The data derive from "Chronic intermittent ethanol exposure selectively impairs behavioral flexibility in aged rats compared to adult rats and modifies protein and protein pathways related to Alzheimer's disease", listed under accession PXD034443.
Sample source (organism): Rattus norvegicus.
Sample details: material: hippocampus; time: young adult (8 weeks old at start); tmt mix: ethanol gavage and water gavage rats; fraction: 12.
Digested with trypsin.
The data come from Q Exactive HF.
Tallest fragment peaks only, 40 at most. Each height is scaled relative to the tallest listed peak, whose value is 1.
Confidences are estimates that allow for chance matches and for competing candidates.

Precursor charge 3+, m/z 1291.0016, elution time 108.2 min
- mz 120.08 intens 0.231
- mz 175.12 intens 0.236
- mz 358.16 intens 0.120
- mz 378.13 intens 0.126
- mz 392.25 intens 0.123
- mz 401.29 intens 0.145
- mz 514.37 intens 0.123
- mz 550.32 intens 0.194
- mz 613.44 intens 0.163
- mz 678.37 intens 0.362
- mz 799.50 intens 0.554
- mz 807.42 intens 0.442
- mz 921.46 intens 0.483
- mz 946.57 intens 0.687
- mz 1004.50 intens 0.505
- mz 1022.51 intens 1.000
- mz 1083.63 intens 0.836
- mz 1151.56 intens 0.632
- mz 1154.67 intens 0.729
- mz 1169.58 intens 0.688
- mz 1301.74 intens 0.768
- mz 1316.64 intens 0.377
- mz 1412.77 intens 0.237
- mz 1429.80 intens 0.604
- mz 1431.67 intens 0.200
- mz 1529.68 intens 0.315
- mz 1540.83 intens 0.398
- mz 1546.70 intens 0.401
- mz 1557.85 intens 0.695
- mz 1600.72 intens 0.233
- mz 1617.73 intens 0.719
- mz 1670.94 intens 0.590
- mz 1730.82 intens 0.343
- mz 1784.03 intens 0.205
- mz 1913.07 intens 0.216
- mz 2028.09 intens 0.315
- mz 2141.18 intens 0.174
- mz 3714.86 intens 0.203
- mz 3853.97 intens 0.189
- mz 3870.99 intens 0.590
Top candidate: [TMTpro]-SSAQENTFFDDALIDELLQQFAHFGEVILIR
Match confidence: near certain
Other possibilities: nothing close
Chemical formula: C170[13C]7H269N41[15N]2O54
Mass error: +0.8 ppm
Protein: Synaptojanin-1 (Synj1, Q62910)
Taxon: Rattus norvegicus
Neutral mass: 3869.983 Da
Marked peaks: [(175.12, "y1"), (401.29, "y3"), (514.37, "y4"), (613.44, "y5"), (799.50, "y7"), (946.57, "y8"), (1083.63, "y9"), (1154.67, "y10"), (1301.74, "y11"), (1429.80, "y12"), (1557.85, "y13"), (1670.94, "y14"), (1784.03, "y15"), (1913.07, "y16"), (2028.09, "y17"), (2141.18, "y18"), (392.25, "b1"), (550.32, "b3"), (678.37, "b4"), (807.42, "b5"), (921.46, "b6"), (1022.51, "b7"), (1169.58, "b8"), (1316.64, "b9"), (1431.67, "b10"), (1546.70, "b11"), (1617.73, "b12"), (1730.82, "b13"), (1412.77, "y12-NH3"), (1540.83, "y13-NH3"), (1004.50, "b7-H2O"), (1151.56, "b8-H2O"), (1529.68, "b11-NH3"), (1600.72, "b12-NH3"), (3870.99, "parent"), (358.16, "int. IDE"), (378.13, "int. FDD"), (120.08, "Imm-F")]